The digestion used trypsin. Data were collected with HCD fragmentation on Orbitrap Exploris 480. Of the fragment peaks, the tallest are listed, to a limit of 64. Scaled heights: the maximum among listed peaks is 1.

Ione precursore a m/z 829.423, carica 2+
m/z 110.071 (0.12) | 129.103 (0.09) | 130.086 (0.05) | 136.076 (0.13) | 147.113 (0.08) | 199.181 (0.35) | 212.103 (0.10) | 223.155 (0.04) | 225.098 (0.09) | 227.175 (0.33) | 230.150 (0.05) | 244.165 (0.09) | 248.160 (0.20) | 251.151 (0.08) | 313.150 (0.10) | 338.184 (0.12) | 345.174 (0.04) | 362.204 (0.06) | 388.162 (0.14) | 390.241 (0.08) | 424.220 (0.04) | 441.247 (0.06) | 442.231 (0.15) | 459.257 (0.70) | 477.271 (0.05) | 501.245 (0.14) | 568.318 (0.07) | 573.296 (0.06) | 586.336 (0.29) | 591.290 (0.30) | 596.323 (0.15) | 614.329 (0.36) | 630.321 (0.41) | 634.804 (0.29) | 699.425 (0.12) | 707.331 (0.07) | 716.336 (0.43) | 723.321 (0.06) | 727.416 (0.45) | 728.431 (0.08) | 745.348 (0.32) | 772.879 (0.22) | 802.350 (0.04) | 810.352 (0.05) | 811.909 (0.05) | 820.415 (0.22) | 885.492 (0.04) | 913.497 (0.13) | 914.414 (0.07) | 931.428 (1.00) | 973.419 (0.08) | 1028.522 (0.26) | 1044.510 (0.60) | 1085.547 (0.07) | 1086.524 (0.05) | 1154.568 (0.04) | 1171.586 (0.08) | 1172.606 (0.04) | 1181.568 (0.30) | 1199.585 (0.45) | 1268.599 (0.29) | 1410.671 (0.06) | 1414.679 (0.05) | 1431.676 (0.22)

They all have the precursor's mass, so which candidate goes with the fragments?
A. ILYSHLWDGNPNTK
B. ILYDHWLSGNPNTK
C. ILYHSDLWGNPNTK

(A)

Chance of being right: 0.99
Fragment matches: {"931.428": "y8+", "459.257": "y4+", "1044.510": "y9+", "1199.585": "b10+", "727.416": "b6+", "716.336": "y12++", "630.321": "y6+", "614.329": "b5+", "199.181": "a2+", "227.175": "b2+", "745.348": "y7+", "591.290": "y10++", "1181.568": "y10+", "586.336": "a5+", "634.804": "y11++", "1268.599": "y11+", "1028.522": "b8+", "820.415": "precursor-H2O++", "1431.676": "y12+", "772.879": "y13++", "248.160": "y2+", "442.231": "y4-NH3+", "596.323": "b5-H2O+", "501.245": "int. LYSH", "388.162": "int. YSH", "913.497": "b7+", "136.076": "imm Y", "338.184": "int. SHL", "110.071": "imm H", "212.103": "int. NP", "313.150": "int. PNT", "225.098": "int. SH", "129.103": "y1-H2O+", "390.241": "b3+", "147.113": "y1+", "251.151": "int. HL", "1171.586": "a10+", "1085.547": "b9+", "707.331": "y12-H2O++", "441.247": "y4-H2O+", "573.296": "y5+", "362.204": "y3+", "1410.671": "b12+", "130.086": "y1-NH3+", "230.150": "y2-H2O+", "477.271": "b4+", "345.174": "y3-NH3+", "223.155": "int. HL-CO"}